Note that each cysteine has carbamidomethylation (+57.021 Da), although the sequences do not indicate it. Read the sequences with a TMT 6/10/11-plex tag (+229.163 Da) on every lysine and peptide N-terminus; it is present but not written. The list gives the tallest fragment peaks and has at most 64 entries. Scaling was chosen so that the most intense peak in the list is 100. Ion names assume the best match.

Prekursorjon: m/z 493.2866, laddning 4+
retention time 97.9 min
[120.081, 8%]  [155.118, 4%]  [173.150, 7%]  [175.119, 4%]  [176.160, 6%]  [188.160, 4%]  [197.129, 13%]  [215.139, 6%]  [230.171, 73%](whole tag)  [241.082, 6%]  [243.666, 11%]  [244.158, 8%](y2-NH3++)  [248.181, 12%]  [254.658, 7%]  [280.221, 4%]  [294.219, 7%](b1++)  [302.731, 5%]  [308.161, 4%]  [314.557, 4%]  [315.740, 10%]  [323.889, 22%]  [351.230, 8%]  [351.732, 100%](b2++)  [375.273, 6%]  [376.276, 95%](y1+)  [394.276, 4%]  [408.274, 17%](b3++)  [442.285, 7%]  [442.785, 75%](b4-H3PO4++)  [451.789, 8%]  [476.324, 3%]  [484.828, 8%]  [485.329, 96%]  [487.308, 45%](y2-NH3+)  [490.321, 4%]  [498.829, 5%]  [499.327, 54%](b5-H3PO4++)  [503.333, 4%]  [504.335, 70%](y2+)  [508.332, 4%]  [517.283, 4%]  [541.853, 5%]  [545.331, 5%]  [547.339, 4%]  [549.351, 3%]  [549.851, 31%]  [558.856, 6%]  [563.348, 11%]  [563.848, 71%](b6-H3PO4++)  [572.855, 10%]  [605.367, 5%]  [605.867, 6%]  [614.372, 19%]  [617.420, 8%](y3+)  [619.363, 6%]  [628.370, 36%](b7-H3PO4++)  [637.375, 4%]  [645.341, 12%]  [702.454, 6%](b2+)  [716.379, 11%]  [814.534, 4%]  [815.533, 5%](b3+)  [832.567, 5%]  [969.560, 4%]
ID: KDLS[+79.9663]LEEIQK - 99%
Elemental formula: C76[13C]12H152N16[15N]3O28P
Calculated mass: 1969.1105 Da
Mass error: +3.4 ppm
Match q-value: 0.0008
Observed mass: 1969.117 Da
Order not shown by the fragments: S4-E7

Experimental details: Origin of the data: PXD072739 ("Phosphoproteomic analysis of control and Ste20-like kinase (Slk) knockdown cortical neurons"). The sample was taken from Mus musculus. The enzyme used for digestion was trypsin. Run on Q Exactive, fragmented with HCD.